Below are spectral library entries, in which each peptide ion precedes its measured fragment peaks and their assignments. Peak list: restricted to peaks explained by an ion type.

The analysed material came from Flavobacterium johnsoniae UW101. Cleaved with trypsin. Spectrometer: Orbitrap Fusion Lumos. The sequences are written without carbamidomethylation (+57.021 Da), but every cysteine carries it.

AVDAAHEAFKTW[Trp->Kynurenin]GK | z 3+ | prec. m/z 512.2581
- 129.102|352 y1-H2O
- 130.086|89 y1-NH3
- 143.117|999 a2
- 147.112|107 y1
- 159.075|67 DA-CO internal
- 171.112|297 b2
- 187.071|52 DA internal
- 204.134|191 y2
- 209.102|62 AH internal
- 286.139|86 b3
- 394.207|60 y3
- 395.167|112 DAAH internal
- 477.247|63 y4-H2O
- 495.257|66 y4
- 545.276|52 y9-H2O²⁺
- 554.282|214 y9²⁺
- 589.798|63 y10²⁺
- 616.308|87 y11-H2O²⁺
- 623.351|65 y5
- 673.828|324 y12-H2O²⁺
- 682.831|395 y12²⁺
- 770.416|74 y6
- 823.450|96 y7-H2O
- 841.455|155 y7
- 952.485|183 y8-H2O
- 970.496|185 y8
Probability correct: 0.90

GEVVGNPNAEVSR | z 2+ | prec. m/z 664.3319
- 129.102|107 VG-CO internal
- 157.097|38 VG internal
- 159.076|67 a2
- 171.148|98 VV-CO internal
- 172.071|27 GN internal
- 175.118|45 y1
- 187.071|323 b2
- 199.143|34 VV internal
- 258.144|69 a3
- 262.151|57 y2
- 271.139|39 VGN internal
- 286.139|447 b3
- 361.217|71 y3
- 386.699|82 y7²⁺
- 412.182|37 PNAE internal
- 490.260|46 y4
- 511.249|69 PNAEV internal
- 539.243|37 b6-NH3
- 561.301|45 y5
- 755.366|38 y7-NH3
- 772.393|942 y7
- 886.435|258 y8
- 943.456|999 y9
- 1042.524|353 y10
Probability correct: 0.99